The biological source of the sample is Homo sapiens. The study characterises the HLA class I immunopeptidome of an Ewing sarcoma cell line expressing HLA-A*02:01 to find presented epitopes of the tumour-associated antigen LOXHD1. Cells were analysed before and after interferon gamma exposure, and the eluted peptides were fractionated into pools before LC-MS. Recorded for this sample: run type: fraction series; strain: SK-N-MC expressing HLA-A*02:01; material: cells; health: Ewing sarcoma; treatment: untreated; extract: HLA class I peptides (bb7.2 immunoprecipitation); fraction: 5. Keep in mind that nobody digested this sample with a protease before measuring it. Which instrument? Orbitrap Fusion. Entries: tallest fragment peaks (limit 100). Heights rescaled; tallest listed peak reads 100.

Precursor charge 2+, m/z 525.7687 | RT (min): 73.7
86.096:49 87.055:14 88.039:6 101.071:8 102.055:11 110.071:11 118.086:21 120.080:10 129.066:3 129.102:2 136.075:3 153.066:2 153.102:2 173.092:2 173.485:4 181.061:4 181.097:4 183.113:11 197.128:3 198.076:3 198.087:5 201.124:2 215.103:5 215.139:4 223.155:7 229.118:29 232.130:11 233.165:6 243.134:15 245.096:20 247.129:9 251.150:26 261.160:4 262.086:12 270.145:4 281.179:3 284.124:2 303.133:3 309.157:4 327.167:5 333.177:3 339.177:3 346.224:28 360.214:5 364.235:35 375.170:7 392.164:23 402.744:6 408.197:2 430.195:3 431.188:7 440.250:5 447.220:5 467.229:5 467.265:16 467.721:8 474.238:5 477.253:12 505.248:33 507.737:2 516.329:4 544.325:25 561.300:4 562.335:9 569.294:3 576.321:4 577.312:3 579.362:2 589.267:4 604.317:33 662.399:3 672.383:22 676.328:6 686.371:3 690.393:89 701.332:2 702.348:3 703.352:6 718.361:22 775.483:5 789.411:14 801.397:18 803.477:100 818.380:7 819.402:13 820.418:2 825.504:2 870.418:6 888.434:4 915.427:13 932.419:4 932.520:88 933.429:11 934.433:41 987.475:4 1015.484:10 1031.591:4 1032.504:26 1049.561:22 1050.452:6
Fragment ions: 86.096 = L/I immonium | 87.055 = N immonium | 118.086 = y1 | 120.080 = F immonium | 181.097 = b2-CH4SO | 215.103 = y2-NH3 | 232.130 = y2 | 245.096 = b2 | 333.177 = y3 | 392.164 = b3 | 408.197 = M(+15.99)FI internal | 430.195 = y4-NH3 | 447.220 = y4 | 477.253 = a4 | 505.248 = b4 | 576.321 = a5 | 604.317 = b5 | 701.332 = b6-NH3 | 718.361 = b6 | 789.411 = y7-NH3 | 801.397 = b7-H2O | 819.402 = b7
ID: PM(+15.99)FIVNTNV
Confidence in the match: confident
Competing matches: none found
Modifications: oxidation on M2
Chemical formula: C47H75N11O14S
Intensity explained: 27%
Backbone bonds with an ion: 7 of 8
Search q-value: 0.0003
Organism: Homo sapiens
Precursor neutral mass: 1049.523 Da
Order not shown by the fragments: P1-M2
Apparently also in the isolation window: HLLPTQLEV/2 at m/z 525.30, with 247.129 = y2 | 251.150 = b2 | 360.214 = y3 | 364.235 = b3 | 562.335 = b5 | 686.371 = y6 | 690.393 = b6 | 803.477 = b7 | 932.520 = b8